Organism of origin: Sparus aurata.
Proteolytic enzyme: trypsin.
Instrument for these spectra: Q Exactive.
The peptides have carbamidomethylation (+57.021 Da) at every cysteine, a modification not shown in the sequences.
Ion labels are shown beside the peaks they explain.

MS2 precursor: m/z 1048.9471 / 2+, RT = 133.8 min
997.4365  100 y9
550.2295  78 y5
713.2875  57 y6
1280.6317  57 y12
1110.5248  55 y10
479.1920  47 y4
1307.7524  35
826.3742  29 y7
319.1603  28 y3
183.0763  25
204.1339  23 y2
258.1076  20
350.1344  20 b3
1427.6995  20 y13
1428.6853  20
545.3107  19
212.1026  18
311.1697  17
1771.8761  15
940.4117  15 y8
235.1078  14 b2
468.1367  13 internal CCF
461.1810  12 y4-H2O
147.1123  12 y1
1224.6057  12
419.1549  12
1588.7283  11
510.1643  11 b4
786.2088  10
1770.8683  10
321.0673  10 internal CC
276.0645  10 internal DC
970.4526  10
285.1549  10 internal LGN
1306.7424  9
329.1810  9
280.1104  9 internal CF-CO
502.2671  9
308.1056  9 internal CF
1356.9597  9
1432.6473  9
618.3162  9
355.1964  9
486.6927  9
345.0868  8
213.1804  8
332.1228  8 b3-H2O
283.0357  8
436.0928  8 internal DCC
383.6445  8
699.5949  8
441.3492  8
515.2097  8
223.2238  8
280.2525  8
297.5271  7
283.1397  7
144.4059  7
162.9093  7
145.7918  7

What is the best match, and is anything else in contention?
  FSDCCFGLLGNLYACDGK [secure, 99%]